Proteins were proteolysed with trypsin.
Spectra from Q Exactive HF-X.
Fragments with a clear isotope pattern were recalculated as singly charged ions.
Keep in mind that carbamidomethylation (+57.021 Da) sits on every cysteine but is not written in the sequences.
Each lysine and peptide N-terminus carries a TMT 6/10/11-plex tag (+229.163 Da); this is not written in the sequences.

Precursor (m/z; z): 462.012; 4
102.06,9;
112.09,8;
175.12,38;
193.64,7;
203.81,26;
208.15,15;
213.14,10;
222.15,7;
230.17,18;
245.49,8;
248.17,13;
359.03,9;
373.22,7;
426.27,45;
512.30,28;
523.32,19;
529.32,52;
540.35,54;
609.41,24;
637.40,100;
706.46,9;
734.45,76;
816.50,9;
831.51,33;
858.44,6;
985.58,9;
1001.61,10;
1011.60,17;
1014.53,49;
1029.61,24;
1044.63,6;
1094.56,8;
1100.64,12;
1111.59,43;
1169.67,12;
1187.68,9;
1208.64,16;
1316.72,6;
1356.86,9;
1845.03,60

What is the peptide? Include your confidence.
RGPPPPPTASEPTRR 99%

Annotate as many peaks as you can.
175.12 y1+ | 529.32 y4+ | 1014.53 y9+ | 1111.59 y10+ | 1208.64 y11+ | 193.64 b1++ | 222.15 b2++ | 540.35 b3+ | 637.40 b4+ | 734.45 b5+ | 831.51 b6+ | 1029.61 b8+ | 1100.64 b9+ | 1187.68 b10+ | 1316.72 b11+ | 512.30 y4-NH3+ | 1094.56 y10-NH3+ | 426.27 b2-NH3+ | 523.32 b3-NH3+ | 1011.60 b8-H2O+ | 1169.67 b10-H2O+ | 609.41 a4+ | 706.46 a5+ | 1001.61 a8+ | 1845.03 parent+ | 102.06 immonium E | 112.09 immonium R-NH3 | 230.17 intact tag